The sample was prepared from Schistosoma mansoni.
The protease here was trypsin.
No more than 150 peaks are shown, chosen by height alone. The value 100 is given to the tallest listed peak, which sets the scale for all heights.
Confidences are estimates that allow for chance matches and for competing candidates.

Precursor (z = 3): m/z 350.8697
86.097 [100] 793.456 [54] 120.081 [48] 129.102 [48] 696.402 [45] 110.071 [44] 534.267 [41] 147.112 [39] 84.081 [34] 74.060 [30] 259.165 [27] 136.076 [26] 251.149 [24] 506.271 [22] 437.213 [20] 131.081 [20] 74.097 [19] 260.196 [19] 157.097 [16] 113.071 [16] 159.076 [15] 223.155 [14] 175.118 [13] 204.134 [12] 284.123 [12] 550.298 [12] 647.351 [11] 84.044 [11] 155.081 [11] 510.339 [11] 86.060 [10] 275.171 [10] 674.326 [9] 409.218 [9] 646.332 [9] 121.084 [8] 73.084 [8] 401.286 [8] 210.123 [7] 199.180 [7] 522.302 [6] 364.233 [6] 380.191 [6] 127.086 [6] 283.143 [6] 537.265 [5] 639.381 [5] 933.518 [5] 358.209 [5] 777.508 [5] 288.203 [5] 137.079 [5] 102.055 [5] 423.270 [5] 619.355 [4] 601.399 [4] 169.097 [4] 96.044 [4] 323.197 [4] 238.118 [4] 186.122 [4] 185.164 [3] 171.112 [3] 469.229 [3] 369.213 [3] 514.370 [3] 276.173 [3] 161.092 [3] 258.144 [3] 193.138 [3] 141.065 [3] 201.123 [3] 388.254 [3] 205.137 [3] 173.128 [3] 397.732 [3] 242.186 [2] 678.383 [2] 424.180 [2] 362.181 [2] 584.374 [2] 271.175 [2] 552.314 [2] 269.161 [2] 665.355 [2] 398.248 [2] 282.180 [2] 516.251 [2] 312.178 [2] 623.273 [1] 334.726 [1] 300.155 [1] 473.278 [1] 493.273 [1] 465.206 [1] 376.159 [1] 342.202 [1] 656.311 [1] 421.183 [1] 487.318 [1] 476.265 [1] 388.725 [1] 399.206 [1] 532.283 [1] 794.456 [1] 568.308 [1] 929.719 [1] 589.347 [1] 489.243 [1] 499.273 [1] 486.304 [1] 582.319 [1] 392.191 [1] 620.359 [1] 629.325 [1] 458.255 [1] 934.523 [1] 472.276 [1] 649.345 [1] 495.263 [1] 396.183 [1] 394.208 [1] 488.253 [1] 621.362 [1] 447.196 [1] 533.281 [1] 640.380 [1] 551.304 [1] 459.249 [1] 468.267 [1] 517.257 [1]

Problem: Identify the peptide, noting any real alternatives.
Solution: VGTPGELHIK (0.99)

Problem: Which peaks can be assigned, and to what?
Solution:
| m/z | ion |
|---|---|
| 86.10 | imm L/I |
| 793.46 | y7+ |
| 129.10 | a2+ |
| 696.40 | y6+ |
| 110.07 | imm H |
| 534.27 | internal-PGELH |
| 147.11 | y1+ |
| 84.08 | imm K-NH3 |
| 74.06 | y1++ |
| 437.21 | internal-GELH |
| 260.20 | y2+ |
| 157.10 | b2+ |
| 284.12 | internal-PGE |
| 647.35 | internal-PGELHI |
| 84.04 | imm E-H2O |
| 510.34 | y4+ |
| 364.23 | internal-LHI |
| 380.19 | internal-ELH |
| 639.38 | y5+ |
| 933.52 | y9-H2O+ |
| 102.06 | imm E |
| 258.14 | b3+ |
| 242.19 | y2-H2O+ |
| 362.18 | internal-ELH-H2O |
| 300.16 | internal-GEL |
| 493.27 | internal-ELHI |
| 476.27 | y9++ |
| 794.46 | y7+ M+1 |
| 934.52 | y9-H2O+ M+1 |
| 394.21 | b5-H2O+ |
| 640.38 | y5+ M+1 |

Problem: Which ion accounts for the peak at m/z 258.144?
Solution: The signal at m/z 258.144 is annotated b3+: the first 3 residues (VGT), charge 1+.

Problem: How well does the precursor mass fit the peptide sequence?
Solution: We calculate m/z 350.8696, so the error is +0.3 ppm.

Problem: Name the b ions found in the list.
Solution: b2 and b3.